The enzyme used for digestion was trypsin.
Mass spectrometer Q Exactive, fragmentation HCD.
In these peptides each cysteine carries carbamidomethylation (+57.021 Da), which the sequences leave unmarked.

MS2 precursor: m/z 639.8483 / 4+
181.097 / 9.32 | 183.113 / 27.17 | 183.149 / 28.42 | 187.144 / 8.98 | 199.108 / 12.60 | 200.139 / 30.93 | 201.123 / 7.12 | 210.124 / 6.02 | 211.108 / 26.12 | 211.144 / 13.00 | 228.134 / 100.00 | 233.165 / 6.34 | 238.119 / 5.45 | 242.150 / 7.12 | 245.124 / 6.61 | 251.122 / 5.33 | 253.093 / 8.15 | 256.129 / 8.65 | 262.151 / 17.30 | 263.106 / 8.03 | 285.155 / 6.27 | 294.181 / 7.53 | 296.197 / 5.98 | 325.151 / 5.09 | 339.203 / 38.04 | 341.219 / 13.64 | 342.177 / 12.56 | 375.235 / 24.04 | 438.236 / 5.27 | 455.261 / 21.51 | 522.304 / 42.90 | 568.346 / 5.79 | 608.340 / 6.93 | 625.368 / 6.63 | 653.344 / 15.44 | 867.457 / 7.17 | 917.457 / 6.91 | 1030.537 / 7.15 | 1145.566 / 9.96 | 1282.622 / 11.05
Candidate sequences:
#1 INLNLGPTPIQIHDLTYMFLSR - very high, 99%
Modified residues: none
Chemical formula: C117H186N30O32S
Error: +2.8 ppm
Backbone bonds with an ion: 14 of 21
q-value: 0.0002
Neutral mass: 2555.364 Da
Stretches of unproven order: I1-N2, P7-T8, P9-I12, T16-Y17, S21-R22
Peak labels:
| m/z | ion |
|---|---|
| 228.13 | b_2 |
| 522.30 | y_4 |
| 339.20 | internal PIQ |
| 200.14 | a_2 |
| 183.15 | internal PI-CO |
| 183.11 | internal LS-H2O |
| 211.11 | b_2-NH3 |
| 375.24 | y_3 |
| 455.26 | b_4 |
| 262.15 | y_2 |
| 653.34 | y_5 |
| 341.22 | b_3 |
| 211.14 | internal PI |
| 199.11 | internal PT |
| 342.18 | internal NLN |
| 1282.62 | y_10 |
| 1145.57 | y_9 |
| 181.10 | internal PT-H2O |
| 256.13 | internal GPT |
| 253.09 | internal HD |
| 867.46 | y_14^2+ |
| 1030.54 | y_8 |
| 201.12 | internal LS |
| 242.15 | internal IQ |
| 608.34 | b_6-NH3 |
| 917.46 | y_7 |
| 625.37 | b_6 |
| 245.12 | y_2-NH3 |
| 285.16 | internal NLG |
| 210.12 | b_2-H2O |
| 568.35 | b_5 |
| 238.12 | internal GPT-H2O |
| 438.24 | b_4-NH3 |